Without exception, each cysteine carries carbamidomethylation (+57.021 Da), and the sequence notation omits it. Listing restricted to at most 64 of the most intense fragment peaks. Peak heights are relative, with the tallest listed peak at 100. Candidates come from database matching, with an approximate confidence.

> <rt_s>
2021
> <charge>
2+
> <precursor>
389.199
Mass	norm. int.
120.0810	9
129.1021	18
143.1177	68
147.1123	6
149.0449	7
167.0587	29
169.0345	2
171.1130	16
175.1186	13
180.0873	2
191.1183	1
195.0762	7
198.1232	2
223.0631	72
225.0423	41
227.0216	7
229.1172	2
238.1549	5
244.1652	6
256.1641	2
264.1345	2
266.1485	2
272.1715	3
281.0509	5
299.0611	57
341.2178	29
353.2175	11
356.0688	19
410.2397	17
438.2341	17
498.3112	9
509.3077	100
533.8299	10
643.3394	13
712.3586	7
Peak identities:
- 147.1123: y1 +K
- 244.1652: y2 +P
- 341.2178: y3 +P
- 171.1130: b2 +AV
- 129.1021: y1-H2O
- 410.2397: y4-H3PO4
- 509.3077: y5-H3PO4
- 143.1177: a2
Interpretation: AVVS(ph)PPK
Conf.: 0.99
Modifications: phosphorylation on S4
Formula: C32H57N8O12P
Bonds covered: 4 of 6
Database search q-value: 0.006
Observed mass: 776.383 Da
Order taken from the database: A1-V2, V3-S4

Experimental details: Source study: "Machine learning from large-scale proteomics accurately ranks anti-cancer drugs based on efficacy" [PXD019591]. The sample was obtained from Homo sapiens. Recorded for this sample: material: cancer cell line. Proteolysis was carried out with trypsin. Tandem mass spectra were obtained on Q Exactive Plus.